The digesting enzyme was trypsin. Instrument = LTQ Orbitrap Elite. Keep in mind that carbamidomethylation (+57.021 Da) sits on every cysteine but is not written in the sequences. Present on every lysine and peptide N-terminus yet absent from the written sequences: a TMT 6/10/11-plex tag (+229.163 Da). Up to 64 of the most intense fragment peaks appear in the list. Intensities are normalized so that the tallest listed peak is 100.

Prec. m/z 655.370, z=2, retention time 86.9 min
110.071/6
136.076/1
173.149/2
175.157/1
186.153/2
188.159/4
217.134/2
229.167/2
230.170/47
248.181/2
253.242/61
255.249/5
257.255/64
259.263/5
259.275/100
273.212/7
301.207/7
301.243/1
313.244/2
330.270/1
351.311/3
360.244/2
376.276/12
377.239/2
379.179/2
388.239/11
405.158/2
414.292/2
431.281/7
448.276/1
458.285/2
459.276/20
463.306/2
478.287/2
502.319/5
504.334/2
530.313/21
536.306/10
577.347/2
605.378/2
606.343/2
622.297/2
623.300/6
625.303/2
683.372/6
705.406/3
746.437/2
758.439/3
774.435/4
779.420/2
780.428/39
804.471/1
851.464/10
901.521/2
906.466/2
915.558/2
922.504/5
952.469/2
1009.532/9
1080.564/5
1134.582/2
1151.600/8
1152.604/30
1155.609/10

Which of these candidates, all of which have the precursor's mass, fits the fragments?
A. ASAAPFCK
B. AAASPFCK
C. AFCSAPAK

Answer: A, ASAAPFCK. Number of matched b and y ions: 12 for A, 8 for B and 4 for C.

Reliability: very strong, 99%
Peaks accounted for:
* 230.170 = tag ion
* 780.428 = y(4)
* 530.313 = b(4)
* 459.276 = b(3)
* 376.276 = y(1)
* 388.239 = b(2)
* 536.306 = y(2)
* 851.464 = y(5)
* 1009.532 = y(7)
* 301.207 = b(1)
* 273.212 = a(1)
* 431.281 = a(3)
* 683.372 = y(3)
* 502.319 = a(4)
* 922.504 = y(6)
* 774.435 = b(6)
* 405.158 = internal PFC
* 360.244 = a(2)
* 746.437 = a(6)